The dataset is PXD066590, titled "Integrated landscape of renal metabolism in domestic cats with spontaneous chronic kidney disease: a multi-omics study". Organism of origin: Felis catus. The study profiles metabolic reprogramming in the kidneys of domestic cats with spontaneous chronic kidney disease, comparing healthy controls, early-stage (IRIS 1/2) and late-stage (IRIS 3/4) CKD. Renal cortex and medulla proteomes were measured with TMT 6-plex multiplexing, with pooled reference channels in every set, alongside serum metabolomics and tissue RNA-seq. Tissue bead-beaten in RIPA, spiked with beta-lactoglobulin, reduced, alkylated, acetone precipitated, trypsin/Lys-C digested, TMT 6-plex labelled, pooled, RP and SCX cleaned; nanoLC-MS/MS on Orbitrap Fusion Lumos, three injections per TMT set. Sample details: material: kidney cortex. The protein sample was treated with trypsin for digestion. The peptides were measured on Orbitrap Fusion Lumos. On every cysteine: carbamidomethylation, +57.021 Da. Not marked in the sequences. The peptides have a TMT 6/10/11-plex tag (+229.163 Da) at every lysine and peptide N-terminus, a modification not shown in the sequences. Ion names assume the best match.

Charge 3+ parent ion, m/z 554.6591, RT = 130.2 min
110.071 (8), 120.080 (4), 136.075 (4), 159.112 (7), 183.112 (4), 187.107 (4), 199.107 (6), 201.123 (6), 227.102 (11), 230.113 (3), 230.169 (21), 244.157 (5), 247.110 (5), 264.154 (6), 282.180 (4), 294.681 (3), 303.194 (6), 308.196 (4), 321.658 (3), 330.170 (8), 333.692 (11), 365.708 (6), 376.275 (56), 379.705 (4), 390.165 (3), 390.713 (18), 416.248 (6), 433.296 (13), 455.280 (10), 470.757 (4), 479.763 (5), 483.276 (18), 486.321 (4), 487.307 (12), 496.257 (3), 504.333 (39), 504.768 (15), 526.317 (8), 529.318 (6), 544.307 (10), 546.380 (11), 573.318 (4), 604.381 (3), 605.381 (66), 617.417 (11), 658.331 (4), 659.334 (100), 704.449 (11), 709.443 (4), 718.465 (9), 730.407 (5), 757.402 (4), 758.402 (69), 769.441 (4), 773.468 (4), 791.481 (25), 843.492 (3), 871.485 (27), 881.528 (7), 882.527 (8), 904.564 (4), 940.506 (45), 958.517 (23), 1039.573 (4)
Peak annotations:
m/z 159.112: int. SV-CO
m/z 183.112: int. LS-H2O
m/z 187.107: int. SV
m/z 201.123: int. LS
m/z 230.113: int. TQ
m/z 230.169: whole tag
m/z 244.157: y2-NH3^2+
m/z 294.681: y3-NH3^2+
m/z 303.194: y3^2+
m/z 376.275: y1
m/z 416.248: b1
m/z 486.321: y2-H2O
m/z 487.307: y2-NH3
m/z 504.333: y2
m/z 544.307: b2
m/z 605.381: y3
m/z 659.334: b3
m/z 704.449: y4
m/z 730.407: a4
m/z 758.402: b4
m/z 773.468: y5-H2O
m/z 791.481: y5
m/z 843.492: a5
m/z 871.485: b5
m/z 904.564: y6
m/z 940.506: b6-H2O
m/z 958.517: b6
m/z 1039.573: b7-H2O
Interpretation: WQDVLSVTQK
Est. probability: 0.99
Not ruled out: none close
Modified residues: only the fixed ones
Molecular formula: C70[13C]8H126N16[15N]2O21
Precursor error: +0.0 ppm
Species: Felis catus
Precursor neutral mass: 1660.955 Da
Residues whose order the peaks leave open: none